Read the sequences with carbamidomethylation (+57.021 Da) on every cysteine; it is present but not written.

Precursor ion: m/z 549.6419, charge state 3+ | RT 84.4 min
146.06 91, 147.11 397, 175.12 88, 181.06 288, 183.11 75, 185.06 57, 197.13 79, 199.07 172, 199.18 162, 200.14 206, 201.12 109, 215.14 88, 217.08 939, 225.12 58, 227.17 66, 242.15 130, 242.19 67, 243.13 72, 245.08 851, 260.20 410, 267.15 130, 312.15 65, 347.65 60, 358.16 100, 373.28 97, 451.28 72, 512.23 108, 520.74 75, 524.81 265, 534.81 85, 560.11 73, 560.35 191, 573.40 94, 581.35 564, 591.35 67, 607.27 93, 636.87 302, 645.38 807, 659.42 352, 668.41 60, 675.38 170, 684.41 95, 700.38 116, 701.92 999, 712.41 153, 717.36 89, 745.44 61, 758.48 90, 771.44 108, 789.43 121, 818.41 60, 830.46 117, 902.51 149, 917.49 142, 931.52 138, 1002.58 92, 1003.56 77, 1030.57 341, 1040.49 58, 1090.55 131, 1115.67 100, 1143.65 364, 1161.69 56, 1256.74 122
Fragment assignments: 147.11 y1 +K, 260.20 y2 +L, 373.28 y3 +L, 573.40 y5 +TV, 745.44 y7 +GD, 451.28 y8(2+) +R, 524.81 y9(2+) +F, 1161.69 y10 +L, 581.35 y10(2+), 645.38 y11(2+) +Q, 701.92 y12(2+) +L, 245.08 b2 +DE, 358.16 b3 +L, 242.19 y2-18, 636.87 y11-17(2+), 217.08 a2, 183.11 TV-18 internal, 199.18 LL-28 internal, 201.12 TV internal, 215.14 EL-28 internal, 225.12 EL-18 internal, 227.17 LL internal, 242.15 LQ internal, 243.13 EL internal
ID: DELQLFRGDTVLLK
Confidence in the match: confident
Competing matches: none
Mods: none | Chemical formula: C74H123N19O23 | Calculated mass: 1645.9039 Da | Explained intensity: 57% | Backbone bonds with an ion: 10 of 13 | Protein's organism: Homo sapiens

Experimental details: Biological source: Homo sapiens. Experimental condition: strain: NB4; material: cells; medium: RPMI-1640; method: label-free nanoLC-MS/MS, Q Exactive, Top10 HCD. Tandem mass spectra were obtained by HCD.